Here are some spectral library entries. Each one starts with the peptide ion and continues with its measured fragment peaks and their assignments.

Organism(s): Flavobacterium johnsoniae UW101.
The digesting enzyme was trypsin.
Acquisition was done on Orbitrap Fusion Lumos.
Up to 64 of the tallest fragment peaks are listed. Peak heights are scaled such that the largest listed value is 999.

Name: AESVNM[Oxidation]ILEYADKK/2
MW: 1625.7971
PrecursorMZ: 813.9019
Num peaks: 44
155.081 237
159.065 211
159.112 420
173.091 610 a2
175.118 510
178.208 465
201.086 916 b2
223.837 244
227.101 332
230.407 255
244.128 303
256.093 269
257.196 294 y2-H2O
262.084 553
270.107 671 b3-H2O
275.207 948 y2
288.118 692 b3
289.830 242
311.170 354
326.168 268
341.915 263
344.894 318
384.184 304
395.154 272
401.285 968
413.165 374
441.196 375
448.182 260 internal-SVNM[Oxidation]
461.270 355 y4
502.322 276
502.836 293
572.351 665
591.936 304
610.648 246
624.332 747 y5
753.373 478 y6
769.416 999
795.431 423
797.803 254
866.457 965 y7
974.878 285
979.534 574 y8
1176.614 531 y10-CH4SO
1602.873 355
Probability: 0.99

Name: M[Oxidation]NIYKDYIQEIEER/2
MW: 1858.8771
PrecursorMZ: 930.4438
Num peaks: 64
153.065 33
171.063 31
175.118 226 y1
181.060 49
198.086 316 b2-CH4SO
200.138 32
217.063 193
237.134 36
244.074 31 b2-H2O
244.128 28 internal-KD
245.058 113 b2-NH3
249.159 31
258.107 50 internal-QE
262.084 670 b2
266.148 48
269.123 28
279.096 29 internal-DY
283.139 34
283.175 56
287.134 33 y2-NH3
292.164 94 internal-YK
293.160 44
294.143 27
304.160 256 y2
311.170 245 b3-CH4SO
330.147 69
347.173 116 a3
357.157 32 b3-H2O
358.142 30 b3-NH3
371.190 51 internal-IQE
375.168 548 b3
392.179 28 internal-DYI
398.165 38
407.190 49 internal-YKD
433.202 89 y3
520.275 39 internal-IYKD
534.252 31 internal-YIQE
546.286 182 y4
649.280 40
661.830 60 y10++
675.327 126 y5
683.336 27
717.352 61 b6-CH4SO
743.359 44 y11++
777.372 25
781.351 31 b6
785.373 39 y6-H2O
786.362 81 y6-NH3
803.385 299 y6
890.445 26
898.442 70 precursor-CH4SO++
916.468 319 y7
994.473 26
1062.504 34 y8-NH3
1079.529 718 y8
1148.546 27
1177.533 72 y9-NH3
1194.555 999 y9
1305.626 52 y10-NH3
1322.648 656 y10
1468.692 31 y11-NH3
1485.709 650 y11
1495.698 28
1598.791 85 y12
Probability: 0.99

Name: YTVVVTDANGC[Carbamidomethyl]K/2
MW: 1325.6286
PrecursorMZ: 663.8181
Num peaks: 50
117.245 37
119.048 39
119.688 43
120.080 43
129.101 153 y1-H2O
130.085 62 y1-NH3
132.578 47
136.075 368 Imm-Y
147.112 107 y1
150.935 39
152.675 48
158.174 49
166.260 47
169.318 57
169.755 55
171.148 246 internal-VV-CO
173.128 72 internal-TV-CO
178.211 77
192.101 258
199.143 73 internal-VV
201.122 115 internal-TV
230.080 54
237.122 292 a2
247.107 795 b2-H2O
265.117 301 b2
277.087 64
307.142 97 y2
346.175 779 b3-H2O
353.179 55
364.163 166 y3
364.186 133 b3
402.188 62
403.892 57
435.259 65 a4
463.257 73 b4
478.206 174 y4
489.698 66
494.011 55
508.020 65
513.673 63
549.243 238 y5
716.445 80
748.290 73 y7-NH3
765.316 801 y7
847.363 76 y8-NH3
864.383 999 y8
878.388 70
963.451 743 y9
1062.517 353 y10
1163.570 67 y11
Probability: 0.99

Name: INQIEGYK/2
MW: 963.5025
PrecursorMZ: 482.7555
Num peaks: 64
101.070 81 Imm-Q
110.070 191
115.086 189
129.101 397 y1-H2O
130.085 164 y1-NH3
136.075 387 Imm-Y
141.101 68
147.112 305 y1
162.090 323
175.118 186
183.112 196
189.065 61
200.138 83 a2
201.122 208
204.133 138
207.111 88
211.107 160 b2-NH3
226.081 76
228.133 209 b2
229.092 98
229.117 66
232.139 58
233.127 729
243.108 261 internal-NQ
243.132 64 internal-IE
258.144 76
261.122 86
267.108 142
292.163 63 y2-H2O
294.144 66
300.154 60 internal-IEG
310.175 99 y2
311.170 122
315.165 92
333.176 79
339.164 93 b3-NH3
356.191 164 b3
360.188 69 y6-H2O++
367.196 488 y3
369.198 106
395.201 69
407.227 122
408.696 70
437.248 52
470.233 200
478.228 250 y4-H2O
496.238 511 y4
508.285 166
524.245 64
531.286 217
532.260 131
538.344 57
607.354 139
609.321 425 y5
625.375 210
701.390 128
719.368 152 y6-H2O
720.354 336 y6-NH3
737.380 338 y6
738.459 84
816.386 62
817.372 121
834.394 268 y7-NH3
851.421 999 y7
Probability: 0.99